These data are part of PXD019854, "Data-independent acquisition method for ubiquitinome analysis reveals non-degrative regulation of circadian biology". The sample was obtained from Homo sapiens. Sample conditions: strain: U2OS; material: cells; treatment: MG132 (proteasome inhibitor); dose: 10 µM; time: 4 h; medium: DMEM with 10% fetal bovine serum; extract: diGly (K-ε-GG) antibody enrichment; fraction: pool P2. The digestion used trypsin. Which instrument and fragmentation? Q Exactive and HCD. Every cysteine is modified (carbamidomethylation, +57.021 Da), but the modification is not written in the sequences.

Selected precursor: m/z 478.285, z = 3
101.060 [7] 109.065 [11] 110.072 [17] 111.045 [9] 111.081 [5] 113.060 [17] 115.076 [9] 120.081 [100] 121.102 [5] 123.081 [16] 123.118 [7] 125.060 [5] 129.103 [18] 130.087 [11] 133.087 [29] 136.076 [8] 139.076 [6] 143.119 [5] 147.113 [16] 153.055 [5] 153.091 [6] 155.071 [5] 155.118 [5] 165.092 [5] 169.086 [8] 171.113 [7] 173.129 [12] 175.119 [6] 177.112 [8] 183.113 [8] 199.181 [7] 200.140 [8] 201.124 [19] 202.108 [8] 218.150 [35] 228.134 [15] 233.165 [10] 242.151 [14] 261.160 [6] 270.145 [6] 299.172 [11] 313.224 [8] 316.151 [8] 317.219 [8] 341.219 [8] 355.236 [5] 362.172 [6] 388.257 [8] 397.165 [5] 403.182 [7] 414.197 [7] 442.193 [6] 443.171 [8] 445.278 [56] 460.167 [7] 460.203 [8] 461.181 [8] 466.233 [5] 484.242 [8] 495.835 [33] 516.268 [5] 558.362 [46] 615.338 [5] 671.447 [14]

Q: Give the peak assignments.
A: 147.113 y(1)+, 218.150 y(2)+, 317.219 y(3)+, 388.257 y(4)+, 445.278 y(5)+, 558.362 y(6)+, 671.447 y(7)+, 201.124 b(2)+, 516.268 b(5)+, 615.338 b(6)+, 129.103 y(1)-H2O+, 130.087 y(1)-NH3+, 200.140 y(2)-H2O+, 183.113 b(2)-H2O+, 270.145 b(3)-H2O+, 173.129 a(2)+, 143.119 internal IG-CO, 171.113 internal IG, 228.134 internal GAV, 233.165 internal FI-CO, 242.151 internal IGA, 261.160 internal FI, 299.172 internal GAVA, 316.151 internal SLD, 341.219 internal IGAV, 355.236 internal IIGA, 362.172 internal DVF, 403.182 internal SSLD, 120.081 Imm-F

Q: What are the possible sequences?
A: LSSLDVFIIGAVAK - very strong

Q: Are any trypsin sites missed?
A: Zero missed sites.

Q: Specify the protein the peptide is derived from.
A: Peroxisomal membrane protein PMP34 (SLC25A17, O43808), residues 200 to 213.

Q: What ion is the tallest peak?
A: m/z 120.081 is due to Imm-F, that is, the immonium ion of phenylalanine.